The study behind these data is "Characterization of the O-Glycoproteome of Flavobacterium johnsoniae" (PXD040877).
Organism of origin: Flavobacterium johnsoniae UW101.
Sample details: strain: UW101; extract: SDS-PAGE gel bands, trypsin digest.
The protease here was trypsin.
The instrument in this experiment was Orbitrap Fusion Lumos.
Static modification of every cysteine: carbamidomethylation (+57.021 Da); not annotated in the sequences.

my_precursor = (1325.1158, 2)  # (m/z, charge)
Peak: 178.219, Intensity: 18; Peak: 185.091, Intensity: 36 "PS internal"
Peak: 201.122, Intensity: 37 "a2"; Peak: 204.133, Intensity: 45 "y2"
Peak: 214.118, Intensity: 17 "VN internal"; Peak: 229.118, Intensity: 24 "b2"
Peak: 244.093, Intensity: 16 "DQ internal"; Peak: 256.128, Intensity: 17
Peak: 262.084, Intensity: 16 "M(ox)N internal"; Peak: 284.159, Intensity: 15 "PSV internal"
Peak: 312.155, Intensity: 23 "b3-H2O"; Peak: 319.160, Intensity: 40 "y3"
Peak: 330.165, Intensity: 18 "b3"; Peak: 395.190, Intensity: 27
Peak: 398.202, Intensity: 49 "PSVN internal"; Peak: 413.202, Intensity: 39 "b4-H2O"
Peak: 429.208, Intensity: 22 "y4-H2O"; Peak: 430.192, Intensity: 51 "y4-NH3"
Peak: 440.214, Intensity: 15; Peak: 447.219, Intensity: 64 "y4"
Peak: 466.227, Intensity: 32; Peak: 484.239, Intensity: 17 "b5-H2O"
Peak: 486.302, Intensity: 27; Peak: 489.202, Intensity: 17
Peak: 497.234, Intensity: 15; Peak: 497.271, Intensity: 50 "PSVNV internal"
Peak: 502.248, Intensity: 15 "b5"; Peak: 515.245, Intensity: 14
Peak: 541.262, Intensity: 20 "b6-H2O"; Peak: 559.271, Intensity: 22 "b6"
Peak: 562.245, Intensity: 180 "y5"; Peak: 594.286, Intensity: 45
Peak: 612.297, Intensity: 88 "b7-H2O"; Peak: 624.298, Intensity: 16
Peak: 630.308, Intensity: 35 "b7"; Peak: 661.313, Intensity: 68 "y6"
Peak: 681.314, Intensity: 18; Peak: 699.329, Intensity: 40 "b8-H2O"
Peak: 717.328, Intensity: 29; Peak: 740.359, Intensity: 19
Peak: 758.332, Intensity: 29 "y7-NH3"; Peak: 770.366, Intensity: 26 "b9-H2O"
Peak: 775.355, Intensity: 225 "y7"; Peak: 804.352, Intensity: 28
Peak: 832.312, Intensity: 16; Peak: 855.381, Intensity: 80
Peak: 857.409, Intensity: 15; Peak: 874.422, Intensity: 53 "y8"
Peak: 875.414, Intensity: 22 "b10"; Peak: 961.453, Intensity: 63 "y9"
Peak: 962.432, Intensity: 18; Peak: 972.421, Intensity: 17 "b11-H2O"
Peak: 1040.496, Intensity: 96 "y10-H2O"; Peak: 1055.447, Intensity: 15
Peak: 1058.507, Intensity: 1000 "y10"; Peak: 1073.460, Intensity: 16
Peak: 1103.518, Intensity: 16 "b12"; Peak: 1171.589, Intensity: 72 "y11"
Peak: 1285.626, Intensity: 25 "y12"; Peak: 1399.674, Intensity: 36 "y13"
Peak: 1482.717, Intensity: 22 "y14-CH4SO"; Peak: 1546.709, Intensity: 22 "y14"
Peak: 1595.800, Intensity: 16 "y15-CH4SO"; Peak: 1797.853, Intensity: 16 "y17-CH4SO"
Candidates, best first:
1. DLTTAGASASDIM(ox)NNIPSVNVDQDGK	99%
Mods: oxidation on M13; Formula: C107H177N31O45S; Calculated mass: 2648.2236 Da; Matched intensity: 85%; Bonds covered: 19 of 25; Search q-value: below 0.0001; Source protein: TonB-dependent receptor, plug (Fjoh_0252, A5FND7); Species: Flavobacterium johnsoniae